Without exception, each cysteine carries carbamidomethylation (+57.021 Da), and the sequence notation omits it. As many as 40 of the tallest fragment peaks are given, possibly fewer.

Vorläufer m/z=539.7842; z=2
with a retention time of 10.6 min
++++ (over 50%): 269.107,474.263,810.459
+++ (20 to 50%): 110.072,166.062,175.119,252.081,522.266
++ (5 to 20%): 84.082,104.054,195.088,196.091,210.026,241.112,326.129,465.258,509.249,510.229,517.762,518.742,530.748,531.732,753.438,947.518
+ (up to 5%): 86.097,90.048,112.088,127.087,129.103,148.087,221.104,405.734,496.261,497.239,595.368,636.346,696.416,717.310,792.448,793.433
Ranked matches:
- MHGGTGHLIR	0.99
Elemental formula: C45H75N17O12S
Theoretical neutral mass: 1077.5502 Da
Intensity explained: 67%
Backbone bonds with an ion: 6 of 9
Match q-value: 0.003
Source protein: Periplasmic heavy metal sensor (NITINOP_2655, A0A0S4KYV7)
Protein positions: 49-58
Termini: one end was not made by the enzyme
Stretches of unproven order: G6-I9
Labelled peaks: [(86.10, "imm. L/I"), (104.05, "imm. M"), (110.07, "imm. H"), (112.09, "imm. R-NH3"), (175.12, "y1"), (195.09, "internal-HG"), (241.11, "a2"), (269.11, "b2"), (326.13, "b3"), (405.73, "y8²⁺"), (465.26, "y9-H2O²⁺"), (474.26, "y9²⁺"), (595.37, "y5"), (696.42, "y6"), (753.44, "y7"), (792.45, "y8-H2O"), (793.43, "y8-NH3"), (810.46, "y8"), (947.52, "y9")]

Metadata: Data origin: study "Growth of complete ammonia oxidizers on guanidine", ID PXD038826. The sample was prepared from Candidatus Nitrospira inopinata. Peptides were produced with trypsin as the protease. Spectra from Q Exactive HF, fragmentation method HCD.